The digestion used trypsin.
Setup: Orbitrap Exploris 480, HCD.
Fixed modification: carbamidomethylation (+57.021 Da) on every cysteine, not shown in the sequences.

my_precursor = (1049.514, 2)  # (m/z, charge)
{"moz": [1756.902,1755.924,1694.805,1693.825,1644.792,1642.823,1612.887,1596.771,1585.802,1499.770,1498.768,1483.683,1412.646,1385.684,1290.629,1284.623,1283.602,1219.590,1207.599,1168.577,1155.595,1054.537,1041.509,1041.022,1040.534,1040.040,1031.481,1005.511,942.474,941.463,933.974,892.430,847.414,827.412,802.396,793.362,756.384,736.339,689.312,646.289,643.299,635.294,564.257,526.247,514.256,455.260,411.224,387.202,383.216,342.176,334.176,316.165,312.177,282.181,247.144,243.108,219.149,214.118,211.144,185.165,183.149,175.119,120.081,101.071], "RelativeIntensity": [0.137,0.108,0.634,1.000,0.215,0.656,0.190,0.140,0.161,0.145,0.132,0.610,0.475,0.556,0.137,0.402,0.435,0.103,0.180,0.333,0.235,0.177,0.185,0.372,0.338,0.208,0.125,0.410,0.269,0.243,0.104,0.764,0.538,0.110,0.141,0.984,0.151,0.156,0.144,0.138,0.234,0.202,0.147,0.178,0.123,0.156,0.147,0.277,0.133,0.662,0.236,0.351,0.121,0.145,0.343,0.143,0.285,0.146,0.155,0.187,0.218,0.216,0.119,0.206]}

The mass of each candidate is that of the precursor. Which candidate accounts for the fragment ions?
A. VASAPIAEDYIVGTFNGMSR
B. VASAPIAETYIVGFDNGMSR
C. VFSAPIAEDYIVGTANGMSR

C fits best.

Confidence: very high
Peak identities: 175.119 is y1+ | 564.257 is y5+ | 635.294 is y6+ | 736.339 is y7+ | 793.362 is y8+ | 892.430 is y9+ | 1005.511 is y10+ | 1168.577 is y11+ | 1283.602 is y12+ | 1412.646 is y13+ | 1483.683 is y14+ | 1596.771 is y15+ | 1693.825 is y16+ | 847.414 is y16++ | 247.144 is b2+ | 334.176 is b3+ | 316.165 is b3-H2O+ | 387.202 is b4-H2O+ | 219.149 is a2+ | 183.149 is int(PI-CO) | 211.144 is int(PI) | 243.108 is int(ANG) | 282.181 is int(API) | 411.224 is int(PIAE) | 526.247 is int(PIAED) | 689.312 is int(PIAEDY) | 120.081 is F immonium
Probably co-isolated: VNQIGSLTETLNAIEMAHR [z=2] - 214.118 is b2+ | 312.177 is y2+ | 342.176 is b3+ | 383.216 is y3+ | 455.260 is b4+ | 514.256 is y4+ | 643.299 is y5+ | 756.384 is y6+ | 941.463 is y8+ | 1155.595 is y10+ | 1385.684 is y12+ | 1498.768 is y13+ | 1585.802 is y14+ | 1642.823 is y15+